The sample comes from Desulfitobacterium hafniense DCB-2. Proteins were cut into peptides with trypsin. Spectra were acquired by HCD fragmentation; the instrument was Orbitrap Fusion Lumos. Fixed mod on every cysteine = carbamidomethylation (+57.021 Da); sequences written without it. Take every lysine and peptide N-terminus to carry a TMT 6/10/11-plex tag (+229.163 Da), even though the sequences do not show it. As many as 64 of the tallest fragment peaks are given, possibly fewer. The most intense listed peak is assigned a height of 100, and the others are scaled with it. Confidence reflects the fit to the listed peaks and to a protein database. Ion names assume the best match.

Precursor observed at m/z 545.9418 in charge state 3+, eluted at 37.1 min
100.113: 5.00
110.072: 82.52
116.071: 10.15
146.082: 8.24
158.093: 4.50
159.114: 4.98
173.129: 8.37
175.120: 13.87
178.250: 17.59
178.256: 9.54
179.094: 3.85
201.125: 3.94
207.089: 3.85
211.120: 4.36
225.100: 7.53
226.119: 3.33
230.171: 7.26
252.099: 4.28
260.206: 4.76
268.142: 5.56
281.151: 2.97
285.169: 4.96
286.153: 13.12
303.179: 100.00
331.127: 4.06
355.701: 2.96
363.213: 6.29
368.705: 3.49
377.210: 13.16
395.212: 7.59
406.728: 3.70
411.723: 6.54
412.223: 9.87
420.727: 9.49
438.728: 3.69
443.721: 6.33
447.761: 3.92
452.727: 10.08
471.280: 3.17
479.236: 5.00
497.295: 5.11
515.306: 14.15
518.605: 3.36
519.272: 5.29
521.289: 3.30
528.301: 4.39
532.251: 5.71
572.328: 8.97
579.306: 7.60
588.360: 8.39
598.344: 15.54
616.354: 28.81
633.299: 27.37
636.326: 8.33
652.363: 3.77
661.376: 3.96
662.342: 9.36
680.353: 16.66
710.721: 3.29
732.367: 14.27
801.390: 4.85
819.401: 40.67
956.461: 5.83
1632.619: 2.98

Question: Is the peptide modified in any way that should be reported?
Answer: Yes. Modification list: oxidation on M1.

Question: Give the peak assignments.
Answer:
ion	m/z
y1	175.120
y2	303.179
y4	532.251
y5	633.299
y6	732.367
y7	819.401
y8	956.461
b1	377.210
b3	579.306
b4	680.353
b6++	452.727
y1-NH3	158.093
y2-H2O	285.169
y2-NH3	286.153
y7-H2O	801.390
b3-CH4SO	515.306
b4-CH4SO	616.354
b4-H2O	662.342
b6-H2O++	443.721
internal VT-CO	173.129
internal VT	201.125
internal HS-H2O	207.089
internal HS	225.100
internal TND	331.127
imm(H)	110.072
whole tag	230.171

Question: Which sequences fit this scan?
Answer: {"M(+15.99)TTTHSVTNDQR": "99%"}

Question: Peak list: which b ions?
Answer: b1, b3, b4 and b6.

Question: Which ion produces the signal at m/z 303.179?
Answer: The peak at m/z 303.179 belongs to y2, i.e. the last 2 residues (QR), charge 1+.

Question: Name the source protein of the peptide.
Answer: Glyceraldehyde-3-phosphate dehydrogenase (Dhaf_2756, B8FWG9), residues 176 to 187; it is shared, with other genes numbering 1.

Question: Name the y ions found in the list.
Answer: y1, y2, y4, y5, y6, y7 and y8.